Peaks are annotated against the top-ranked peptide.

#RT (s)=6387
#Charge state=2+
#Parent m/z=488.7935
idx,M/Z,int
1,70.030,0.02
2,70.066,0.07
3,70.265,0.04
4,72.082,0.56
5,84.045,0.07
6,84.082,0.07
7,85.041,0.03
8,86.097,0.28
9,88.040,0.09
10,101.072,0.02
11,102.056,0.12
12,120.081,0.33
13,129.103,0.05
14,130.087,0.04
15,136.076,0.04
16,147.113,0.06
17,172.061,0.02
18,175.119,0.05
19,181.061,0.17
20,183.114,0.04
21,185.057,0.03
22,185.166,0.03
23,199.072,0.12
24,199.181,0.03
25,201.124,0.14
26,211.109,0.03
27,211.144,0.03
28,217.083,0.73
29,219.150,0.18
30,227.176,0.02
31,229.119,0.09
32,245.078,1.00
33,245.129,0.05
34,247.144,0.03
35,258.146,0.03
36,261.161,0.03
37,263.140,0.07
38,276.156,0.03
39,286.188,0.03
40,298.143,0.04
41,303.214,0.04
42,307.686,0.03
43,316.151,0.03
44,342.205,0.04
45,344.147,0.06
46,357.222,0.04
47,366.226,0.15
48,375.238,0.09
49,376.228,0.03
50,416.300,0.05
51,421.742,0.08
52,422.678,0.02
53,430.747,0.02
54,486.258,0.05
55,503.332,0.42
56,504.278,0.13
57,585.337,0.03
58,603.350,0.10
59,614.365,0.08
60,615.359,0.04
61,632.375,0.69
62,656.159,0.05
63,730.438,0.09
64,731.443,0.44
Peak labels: Imm-V at 72.08, Imm-E-18 at 84.05, Imm-K-17 at 84.08, Imm-L/I at 86.10, Imm-D at 88.04, Imm-E at 102.06, Imm-F at 120.08, y1-18 at 129.10, y1-17 at 130.09, y1 at 147.11, a2 at 219.15, b2 at 247.14, y2-18 at 258.15, y2 at 276.16, internal LDL at 342.21, y6 at 730.44
Interpretation: FVLDLIEK (confidence 80%)
Observed mass: 975.572 Da

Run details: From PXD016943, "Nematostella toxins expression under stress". Origin (species): Nematostella vectensis. Three female polyps per tube frozen in liquid nitrogen, lysed in 8 M urea/400 mM ammonium bicarbonate, centrifuged, BCA assay; 10 µg protein analysed by LC-MS/MS on Q Exactive Plus, label-free quantification, technical triplicates. The sample: material: whole polyps (3 females pooled); strain: North Carolina population; treatment: control (20 °C, normal conditions). Digestion: trypsin. How were the ions fragmented? By HCD.